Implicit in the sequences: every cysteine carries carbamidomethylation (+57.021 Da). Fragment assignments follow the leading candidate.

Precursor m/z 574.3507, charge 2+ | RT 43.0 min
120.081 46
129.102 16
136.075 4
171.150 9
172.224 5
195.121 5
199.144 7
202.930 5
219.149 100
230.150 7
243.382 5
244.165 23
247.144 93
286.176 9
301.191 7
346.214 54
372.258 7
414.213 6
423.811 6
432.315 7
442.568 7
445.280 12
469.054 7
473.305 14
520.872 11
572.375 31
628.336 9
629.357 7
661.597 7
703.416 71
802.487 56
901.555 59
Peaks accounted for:
244.17: y_2 +PK
372.26: y_3 +K
473.31: y_4 +T
572.38: y_5 +V
703.42: y_6 +M
802.49: y_7 +V
901.56: y_8 +V
247.14: b_2 +FV
346.21: b_3 +V
445.28: b_4 +V
129.10: y_1-H2O
219.15: a_2
171.15: VV-CO internal
199.14: VV internal
230.15: TK internal
120.08: F immonium
Likeliest peptide: FVVVMVTKPK
Match confidence: 0.99
Close rivals: -
PTMs: none | Elemental formula: C55H94N12O12S | Mass error: +2.9 ppm | Matched intensity: 85% | Bond coverage: 7 of 9 | Observed mass: 1146.687 Da

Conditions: organism=Homo sapiens. Peptide fragmentation: HCD.